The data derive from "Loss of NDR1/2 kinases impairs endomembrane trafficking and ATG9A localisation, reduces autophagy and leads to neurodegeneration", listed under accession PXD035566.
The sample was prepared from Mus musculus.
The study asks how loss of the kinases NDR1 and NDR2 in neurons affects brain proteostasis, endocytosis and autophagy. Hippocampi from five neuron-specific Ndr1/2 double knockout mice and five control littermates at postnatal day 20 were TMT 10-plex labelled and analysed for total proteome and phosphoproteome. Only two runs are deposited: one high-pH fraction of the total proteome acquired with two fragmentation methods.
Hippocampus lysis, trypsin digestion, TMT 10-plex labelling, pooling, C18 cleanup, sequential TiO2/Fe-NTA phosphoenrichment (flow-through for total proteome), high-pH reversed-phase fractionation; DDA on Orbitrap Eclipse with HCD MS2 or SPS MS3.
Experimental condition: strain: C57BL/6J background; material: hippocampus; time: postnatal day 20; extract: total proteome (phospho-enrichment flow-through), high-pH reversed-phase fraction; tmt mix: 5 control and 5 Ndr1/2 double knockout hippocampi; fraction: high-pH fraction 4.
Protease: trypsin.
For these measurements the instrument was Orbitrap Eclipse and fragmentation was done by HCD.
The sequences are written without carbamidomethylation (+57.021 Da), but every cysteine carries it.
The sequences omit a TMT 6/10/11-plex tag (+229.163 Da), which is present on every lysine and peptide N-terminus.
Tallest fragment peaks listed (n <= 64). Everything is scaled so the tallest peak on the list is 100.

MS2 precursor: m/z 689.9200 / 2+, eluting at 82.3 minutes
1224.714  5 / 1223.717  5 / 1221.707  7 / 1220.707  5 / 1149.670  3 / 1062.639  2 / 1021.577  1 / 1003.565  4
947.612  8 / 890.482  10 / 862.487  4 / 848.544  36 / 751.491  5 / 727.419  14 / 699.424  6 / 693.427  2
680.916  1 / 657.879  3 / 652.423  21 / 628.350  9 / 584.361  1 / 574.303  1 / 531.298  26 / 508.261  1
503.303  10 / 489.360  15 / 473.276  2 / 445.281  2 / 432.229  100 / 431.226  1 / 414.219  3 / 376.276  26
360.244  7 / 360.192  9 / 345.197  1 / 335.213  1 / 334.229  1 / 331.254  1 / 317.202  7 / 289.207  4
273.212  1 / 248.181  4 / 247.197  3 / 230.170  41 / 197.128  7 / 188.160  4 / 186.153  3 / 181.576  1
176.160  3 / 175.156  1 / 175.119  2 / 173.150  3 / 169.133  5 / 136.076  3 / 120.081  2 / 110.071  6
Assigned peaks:
- y1 +K, 376.276
- y2 +L, 489.360
- y3 +Y, 652.423
- y4 +V, 751.491
- y5 +P, 848.544
- y6 +V, 947.612
- y7 +D, 1062.639
- b1 +S, 317.202
- b2 +D, 432.229
- b3 +V, 531.298
- b4 +P, 628.350
- b5 +V, 727.419
- b6 +Y, 890.482
- b7 +L, 1003.565
- b2-H2O, 414.219
- a1, 289.207
- a3, 503.303
- a5, 699.424
- a6, 862.487
- precursor-H2O 2+, 680.916
- int. VP-CO, 169.133
- int. VP, 197.128
- int. PVY, 360.192
- int. PVYL, 473.276
- imm(Y), 136.076
- tag ion, 230.170
Putative peptide: SDVPVYLK (99%)
Mods: only the fixed ones | Formula: C59[13C]8H109N11[15N]2O17 | Calculated monoisotopic mass: 1377.8273 Da | Mass error: -1.4 ppm | Matched intensity: 82% | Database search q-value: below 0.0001 | Taxon: Mus musculus | Precursor neutral mass: 1377.825 Da | Order taken from the database: none